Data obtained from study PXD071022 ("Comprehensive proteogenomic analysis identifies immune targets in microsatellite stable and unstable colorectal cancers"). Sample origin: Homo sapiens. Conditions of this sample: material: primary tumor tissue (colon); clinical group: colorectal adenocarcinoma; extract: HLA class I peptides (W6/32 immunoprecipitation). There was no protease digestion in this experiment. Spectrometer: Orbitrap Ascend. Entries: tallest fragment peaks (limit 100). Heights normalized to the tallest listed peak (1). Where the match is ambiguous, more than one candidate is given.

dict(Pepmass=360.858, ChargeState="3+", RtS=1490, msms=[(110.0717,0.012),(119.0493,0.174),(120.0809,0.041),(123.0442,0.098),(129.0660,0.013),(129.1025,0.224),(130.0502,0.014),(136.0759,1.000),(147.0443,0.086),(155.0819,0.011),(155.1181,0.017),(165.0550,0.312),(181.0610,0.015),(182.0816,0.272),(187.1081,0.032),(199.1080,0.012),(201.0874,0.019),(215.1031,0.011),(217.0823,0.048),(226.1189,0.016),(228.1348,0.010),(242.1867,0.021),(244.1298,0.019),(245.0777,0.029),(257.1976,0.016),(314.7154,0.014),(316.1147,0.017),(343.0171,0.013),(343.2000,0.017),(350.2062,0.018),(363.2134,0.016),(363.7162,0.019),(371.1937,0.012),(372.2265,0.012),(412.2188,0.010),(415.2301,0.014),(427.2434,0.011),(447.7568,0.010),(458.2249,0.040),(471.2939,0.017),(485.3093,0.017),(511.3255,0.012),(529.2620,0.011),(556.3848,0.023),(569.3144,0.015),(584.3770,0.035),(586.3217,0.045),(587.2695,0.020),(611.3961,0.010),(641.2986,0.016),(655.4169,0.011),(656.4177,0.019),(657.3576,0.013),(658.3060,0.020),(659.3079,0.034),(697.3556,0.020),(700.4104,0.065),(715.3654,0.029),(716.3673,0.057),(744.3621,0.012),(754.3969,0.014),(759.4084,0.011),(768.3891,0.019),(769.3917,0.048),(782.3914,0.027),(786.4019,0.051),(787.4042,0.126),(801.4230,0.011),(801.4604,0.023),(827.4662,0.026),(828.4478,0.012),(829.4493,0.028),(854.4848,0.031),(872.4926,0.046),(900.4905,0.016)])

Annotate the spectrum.
y1 +Y	182.0816
b2 +IK	242.1867
b4 +KD	485.3093
b5 +V	584.3770
b6(2+) +D	350.2062
b7 +E	828.4478
a5	556.3848
internal DEA	316.1147
internal KDV	343.2000
internal KKD	372.2265
internal KDVD	458.2249
internal KKDV	471.2939
imm. Y	136.0759

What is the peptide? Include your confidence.
IKKDVDEAY 0.99